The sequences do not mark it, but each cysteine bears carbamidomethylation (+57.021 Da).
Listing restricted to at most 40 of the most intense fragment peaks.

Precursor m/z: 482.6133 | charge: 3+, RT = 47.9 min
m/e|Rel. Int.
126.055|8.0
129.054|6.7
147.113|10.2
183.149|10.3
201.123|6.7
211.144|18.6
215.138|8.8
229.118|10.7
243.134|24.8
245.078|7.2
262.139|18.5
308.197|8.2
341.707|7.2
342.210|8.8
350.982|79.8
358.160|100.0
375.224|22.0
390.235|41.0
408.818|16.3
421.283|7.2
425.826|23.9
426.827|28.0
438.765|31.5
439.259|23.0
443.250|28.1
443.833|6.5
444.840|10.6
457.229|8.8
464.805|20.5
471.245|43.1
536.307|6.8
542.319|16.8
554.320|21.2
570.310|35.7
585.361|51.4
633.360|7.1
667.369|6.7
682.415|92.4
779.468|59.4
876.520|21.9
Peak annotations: 147.113 [y_1 +K] | 262.139 [y_2 +D] | 375.224 [y_3 +I] | 585.361 [y_5 +PI] | 682.415 [y_6 +P] | 341.707 [y_6^2] | 779.468 [y_7 +P] | 390.235 [y_7^2] | 876.520 [y_8 +P] | 438.765 [y_8^2] | 243.134 [b_2 +LE] | 358.160 [b_3 +D] | 471.245 [b_4 +L] | 570.310 [b_5 +V] | 667.369 [b_6 +P] | 215.138 [a_2] | 443.250 [a_4] | 542.319 [a_5] | 183.149 [int PI-CO] | 201.123 [int DL-CO] | 211.144 [int PI] | 229.118 [int DL] | 245.078 [int ED] | 308.197 [int PPI] | 421.283 [int PPII] | 457.229 [int EDLV] | 536.307 [int PPIID] | 633.360 [int PPPIID]
Proposed sequence: LEDLVPPPPIIDK
Posterior probability: 99%
Also possible: none found
Modifications: none
Theoretical neutral mass: 1444.8177 Da
Error: +0.2 ppm
Intensity explained: 74%
From protein: Nuclear receptor subfamily 4immunitygroup A member 1 (NR4A1, P22736)
Observed mass: 1444.818 Da
Order taken from the database: L1-E2, P9-I10

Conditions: The origin of the sample is Homo sapiens. Enzyme used for proteolysis: trypsin. The fragmentation method was HCD.